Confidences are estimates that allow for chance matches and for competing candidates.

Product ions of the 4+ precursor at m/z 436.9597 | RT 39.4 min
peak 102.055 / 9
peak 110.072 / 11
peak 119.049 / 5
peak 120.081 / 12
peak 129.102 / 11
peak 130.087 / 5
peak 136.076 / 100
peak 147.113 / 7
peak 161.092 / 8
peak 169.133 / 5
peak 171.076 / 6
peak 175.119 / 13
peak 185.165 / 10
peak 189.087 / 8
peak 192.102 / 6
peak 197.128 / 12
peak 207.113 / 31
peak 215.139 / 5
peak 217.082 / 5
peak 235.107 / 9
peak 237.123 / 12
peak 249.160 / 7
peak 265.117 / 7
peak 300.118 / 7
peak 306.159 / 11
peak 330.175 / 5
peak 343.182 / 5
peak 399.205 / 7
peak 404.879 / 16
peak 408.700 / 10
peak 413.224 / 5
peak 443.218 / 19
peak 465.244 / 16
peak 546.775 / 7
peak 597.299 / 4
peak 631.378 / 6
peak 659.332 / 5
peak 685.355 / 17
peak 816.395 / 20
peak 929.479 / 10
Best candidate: AQAATWANDGLDAEPSK [uncertain] or TDFEVFDALMVDSQK [outside chance]
Neutral mass: 1743.810 Da
Labelled peaks, assuming the first:
peak 102.055 / 9 <imm(E)>
peak 110.072 / 11 <n/a>
peak 119.049 / 5 <n/a>
peak 120.081 / 12 <n/a>
peak 129.102 / 11 <y1-H2O>
peak 130.087 / 5 <y1-NH3>
peak 136.076 / 100 <n/a>
peak 147.113 / 7 <y1>
peak 161.092 / 8 <n/a>
peak 169.133 / 5 <n/a>
peak 171.076 / 6 <n/a>
peak 175.119 / 13 <n/a>
peak 185.165 / 10 <n/a>
peak 189.087 / 8 <n/a>
peak 192.102 / 6 <n/a>
peak 197.128 / 12 <n/a>
peak 207.113 / 31 <n/a>
peak 215.139 / 5 <n/a>
peak 217.082 / 5 <n/a>
peak 235.107 / 9 <n/a>
peak 237.123 / 12 <n/a>
peak 249.160 / 7 <n/a>
peak 265.117 / 7 <n/a>
peak 300.118 / 7 <n/a>
peak 306.159 / 11 <n/a>
peak 330.175 / 5 <n/a>
peak 343.182 / 5 <n/a>
peak 399.205 / 7 <n/a>
peak 404.879 / 16 <n/a>
peak 408.700 / 10 <y8^2>
peak 413.224 / 5 <n/a>
peak 443.218 / 19 <b5>
peak 465.244 / 16 <n/a>
peak 546.775 / 7 <n/a>
peak 597.299 / 4 <n/a>
peak 631.378 / 6 <n/a>
peak 659.332 / 5 <n/a>
peak 685.355 / 17 <n/a>
peak 816.395 / 20 <y8>
peak 929.479 / 10 <n/a>

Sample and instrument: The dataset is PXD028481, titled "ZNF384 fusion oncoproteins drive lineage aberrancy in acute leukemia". Biological source: Homo sapiens. Recorded for this sample: extract: RIME chromatin immunoprecipitation. Digestion was done with trypsin. Instrument = Q Exactive; fragmentation = HCD.